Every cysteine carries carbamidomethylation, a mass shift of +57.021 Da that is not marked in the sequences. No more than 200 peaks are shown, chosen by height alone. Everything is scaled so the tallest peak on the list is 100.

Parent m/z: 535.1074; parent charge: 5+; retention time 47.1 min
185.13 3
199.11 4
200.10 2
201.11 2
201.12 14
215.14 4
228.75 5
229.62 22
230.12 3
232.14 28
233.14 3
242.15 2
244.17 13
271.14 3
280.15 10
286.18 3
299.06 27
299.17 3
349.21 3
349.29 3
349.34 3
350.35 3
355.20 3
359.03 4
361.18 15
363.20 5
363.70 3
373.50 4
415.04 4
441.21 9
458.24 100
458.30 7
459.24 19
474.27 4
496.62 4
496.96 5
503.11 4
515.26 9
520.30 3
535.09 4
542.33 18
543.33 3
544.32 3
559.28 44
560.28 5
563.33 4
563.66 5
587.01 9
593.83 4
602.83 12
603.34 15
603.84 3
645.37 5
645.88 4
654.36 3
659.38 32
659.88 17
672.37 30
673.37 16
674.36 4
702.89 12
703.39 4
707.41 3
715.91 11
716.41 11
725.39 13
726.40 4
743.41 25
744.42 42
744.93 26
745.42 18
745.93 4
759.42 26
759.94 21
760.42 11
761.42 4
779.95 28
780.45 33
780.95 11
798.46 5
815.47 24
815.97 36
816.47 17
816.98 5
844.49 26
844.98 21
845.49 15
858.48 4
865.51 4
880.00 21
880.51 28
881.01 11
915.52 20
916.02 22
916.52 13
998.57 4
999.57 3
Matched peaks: internal-AL at 185.13, internal-PT at 199.11, internal-GAA at 200.10, b2 at 201.12, internal-LT at 215.14, y4++ at 229.62, y4++ M+1 at 230.12, y2 at 232.14, y2 M+1 at 233.14, internal-IGA at 242.15, y5-H2O++ at 271.14, y5++ at 280.15, internal-TAL at 286.18, internal-GAAV at 299.17, y3 at 361.18, y7-H2O++ at 363.20, y7-H2O++ M+1 at 363.70, y4-NH3 at 441.21, y4 at 458.24, y4 M+1 at 459.24, b15+++ at 544.32, y5 at 559.28, y5 M+1 at 560.28, b16+++ at 563.33, b16+++ M+1 at 563.66, b17+++ at 587.01, y6-H2O at 654.36, y6 at 672.37, y6 M+1 at 673.37, b13++ at 702.89, b13++ M+1 at 703.39, y7-H2O at 725.39, y7 at 743.41, y16-H2O++ at 779.95, y16-H2O++ M+1 at 780.45, y16-H2O++ M+2 at 780.95, b15++ at 815.97, b15++ M+1 at 816.47, b16++ at 844.49, b16++ M+1 at 844.98, b16++ M+2 at 845.49, b17++ at 880.00, b17++ M+1 at 880.51, b17++ M+2 at 881.01, b18++ at 915.52, b18++ M+1 at 916.02, b18++ M+2 at 916.52, b9 at 998.57, b9 M+1 at 999.57
Match: SIPTHVILHPHTALIGAAVALTPEGR
Reliability: 0.99
Modifications: none
Molecular formula: C121H199N35O33
Precursor mass error: +1.4 ppm
Intensity explained: 62%
Backbone bonds with an ion: 13 of 25
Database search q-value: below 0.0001
From protein: Glucokinase (glk, B8GXA8)
Location: 302-327
Organism: Caulobacter vibrioides
Measured neutral mass: 2670.501 Da
Residues the ladder does not order: S1-I2, P3-H9, P10-A13, G25-R26

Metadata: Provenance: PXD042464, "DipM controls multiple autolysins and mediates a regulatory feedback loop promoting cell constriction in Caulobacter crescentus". This one is from Caulobacter vibrioides. Recorded for this sample: strain: NA1000 derivative; material: cells; extract: anti-FLAG co-immunoprecipitation after formaldehyde crosslinking. The protease used was trypsin. The spectra come from Q Exactive Plus, and fragmentation was by HCD.